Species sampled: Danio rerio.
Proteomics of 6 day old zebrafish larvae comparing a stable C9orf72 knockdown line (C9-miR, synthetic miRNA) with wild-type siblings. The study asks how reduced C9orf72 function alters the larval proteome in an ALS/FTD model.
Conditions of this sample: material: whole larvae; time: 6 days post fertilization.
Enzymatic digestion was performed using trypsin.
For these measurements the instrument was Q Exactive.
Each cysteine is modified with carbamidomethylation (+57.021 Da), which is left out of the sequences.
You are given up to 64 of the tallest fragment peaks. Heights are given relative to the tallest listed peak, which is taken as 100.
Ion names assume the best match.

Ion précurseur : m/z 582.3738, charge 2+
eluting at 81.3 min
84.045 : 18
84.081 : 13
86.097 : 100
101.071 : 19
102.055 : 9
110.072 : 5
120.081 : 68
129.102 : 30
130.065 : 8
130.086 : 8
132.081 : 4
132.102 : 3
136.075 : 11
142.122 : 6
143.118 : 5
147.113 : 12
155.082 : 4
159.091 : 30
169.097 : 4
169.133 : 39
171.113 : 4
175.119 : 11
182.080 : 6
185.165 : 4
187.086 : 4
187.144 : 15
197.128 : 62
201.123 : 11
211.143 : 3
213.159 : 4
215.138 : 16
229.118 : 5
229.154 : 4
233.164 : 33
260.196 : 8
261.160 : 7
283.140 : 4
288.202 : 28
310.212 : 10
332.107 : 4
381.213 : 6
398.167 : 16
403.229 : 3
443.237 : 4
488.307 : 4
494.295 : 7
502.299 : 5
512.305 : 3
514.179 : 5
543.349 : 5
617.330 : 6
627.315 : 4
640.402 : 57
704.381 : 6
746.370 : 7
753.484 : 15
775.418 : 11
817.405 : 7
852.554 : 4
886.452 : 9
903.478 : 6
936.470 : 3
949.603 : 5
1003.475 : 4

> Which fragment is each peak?
147.113 (y1 +K), 260.196 (y2 +I), 543.349 (y5 +PSV), 640.402 (y6 +P), 753.484 (y7 +I), 852.554 (y8 +V), 949.603 (y9 +P), 215.138 (b2 +IT), 129.102 (y1-H2O), 130.086 (y1-NH3), 197.128 (b2-H2O), 187.144 (a2), 310.212 (int(PVI)), 381.213 (int(PPSV)), 494.295 (int(PPSVI)), 84.081 (immonium K-NH3), 86.097 (immonium L/I)

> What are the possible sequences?
1. ITPVIPPSVIK | confident, 99%
Further peaks fit a co-eluting peptide: FLQASEDLLK, 2+, precursor 582.32. Ions: 261.160 (b2), 488.307 (y4), 704.381 (y6), 775.418 (y7), 903.478 (y8)